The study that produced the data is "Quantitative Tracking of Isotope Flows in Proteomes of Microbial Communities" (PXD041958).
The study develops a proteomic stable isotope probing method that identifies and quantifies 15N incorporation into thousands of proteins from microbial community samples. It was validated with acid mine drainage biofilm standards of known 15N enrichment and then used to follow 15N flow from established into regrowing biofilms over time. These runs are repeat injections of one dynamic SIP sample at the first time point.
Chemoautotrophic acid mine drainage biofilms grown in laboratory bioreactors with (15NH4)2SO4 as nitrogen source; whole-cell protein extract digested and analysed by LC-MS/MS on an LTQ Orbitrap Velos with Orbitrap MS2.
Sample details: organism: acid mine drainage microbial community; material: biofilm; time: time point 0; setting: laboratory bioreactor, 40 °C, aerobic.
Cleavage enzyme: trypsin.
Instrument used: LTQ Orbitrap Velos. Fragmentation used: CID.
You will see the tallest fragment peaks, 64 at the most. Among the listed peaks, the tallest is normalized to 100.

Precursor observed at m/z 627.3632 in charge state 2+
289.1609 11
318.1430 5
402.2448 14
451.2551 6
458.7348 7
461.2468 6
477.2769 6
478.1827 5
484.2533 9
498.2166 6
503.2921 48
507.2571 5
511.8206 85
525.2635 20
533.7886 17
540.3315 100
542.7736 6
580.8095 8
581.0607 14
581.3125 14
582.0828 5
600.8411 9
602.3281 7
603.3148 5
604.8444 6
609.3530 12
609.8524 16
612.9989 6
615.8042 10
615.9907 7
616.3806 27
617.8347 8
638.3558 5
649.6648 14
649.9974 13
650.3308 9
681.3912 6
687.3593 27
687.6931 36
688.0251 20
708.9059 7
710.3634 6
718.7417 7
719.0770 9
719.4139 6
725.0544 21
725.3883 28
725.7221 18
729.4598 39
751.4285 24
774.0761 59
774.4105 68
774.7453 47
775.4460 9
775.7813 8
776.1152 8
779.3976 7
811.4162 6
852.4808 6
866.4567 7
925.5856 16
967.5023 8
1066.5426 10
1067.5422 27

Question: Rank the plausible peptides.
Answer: {"SSGPPVLLTLNR": "99%"}

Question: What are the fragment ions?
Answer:
y2	289.16
y3	402.24
y4	503.29
y5	616.38
y6	729.46
y8	925.59
y9 2+	511.82
y10 2+	540.33
b6	525.26
b7	638.36
b8	751.43
b9	852.48
b6-H2O	507.26

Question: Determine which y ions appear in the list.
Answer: y2, y3, y4, y5, y6, y8, y9 and y10.

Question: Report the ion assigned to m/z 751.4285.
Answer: m/z 751.4285 represents b8, namely the first 8 residues (SSGPPVLL), charge 1+.

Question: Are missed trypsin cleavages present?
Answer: Zero missed sites.

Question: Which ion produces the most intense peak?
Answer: The ion y10 2+ accounts for m/z 540.3315: the last 10 residues (GPPVLLTLNR), charge 2+.